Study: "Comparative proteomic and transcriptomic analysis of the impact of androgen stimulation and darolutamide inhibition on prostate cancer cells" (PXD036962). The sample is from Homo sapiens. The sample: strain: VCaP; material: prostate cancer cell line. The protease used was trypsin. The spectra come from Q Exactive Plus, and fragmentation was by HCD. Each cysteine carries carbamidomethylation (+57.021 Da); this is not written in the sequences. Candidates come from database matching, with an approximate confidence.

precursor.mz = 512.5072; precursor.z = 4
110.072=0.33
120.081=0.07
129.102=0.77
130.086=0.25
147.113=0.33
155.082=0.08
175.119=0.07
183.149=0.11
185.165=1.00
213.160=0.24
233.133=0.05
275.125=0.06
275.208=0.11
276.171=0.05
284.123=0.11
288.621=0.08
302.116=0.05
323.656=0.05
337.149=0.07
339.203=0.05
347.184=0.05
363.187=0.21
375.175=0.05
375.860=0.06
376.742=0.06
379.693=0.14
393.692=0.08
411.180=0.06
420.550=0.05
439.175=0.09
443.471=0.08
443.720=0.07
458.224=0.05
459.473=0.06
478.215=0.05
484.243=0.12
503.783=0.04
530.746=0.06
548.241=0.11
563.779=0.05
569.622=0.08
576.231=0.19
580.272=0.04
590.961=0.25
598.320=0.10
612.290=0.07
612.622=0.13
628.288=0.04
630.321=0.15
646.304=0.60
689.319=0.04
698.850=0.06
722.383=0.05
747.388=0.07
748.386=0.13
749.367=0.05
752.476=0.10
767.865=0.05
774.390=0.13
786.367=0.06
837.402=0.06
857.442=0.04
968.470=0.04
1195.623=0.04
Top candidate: VLPGM(ox)HHPIQM(ox)KPADSEK (almost certain)
Molecular formula: C88H143N25O27S2; Error: -1.5 ppm; Share of listed intensity explained: 65%; Bond coverage: 7 of 17; Protein: CUGBP Elav-like family member 1 (CELF1, Q92879); Measured neutral mass: 2046.000 Da
Ions assigned: y1 +K 147.113; y3 +SE 363.187; y4 +D 478.215; y6 +PA 646.304; y6(2+) 323.656; y11(2+) 630.321; y11(3+) 420.550; y12(2+) +H 698.850; y16(3+) 612.290; y16(4+) 459.473; b2 +VL 213.160; y1-18 129.102; y1-17 130.086; y6-18 628.288; y8-64 857.442; y11-64(2+) 598.320; a2 185.165; int PG 155.082; int HH 275.125; int PAD 284.123; int PGM(ox) 302.116; int PIQ 339.203; int PGM(ox)H 439.175; int PGM(ox)HH 576.231; imm. H 110.072; y16(3+) isotope 612.622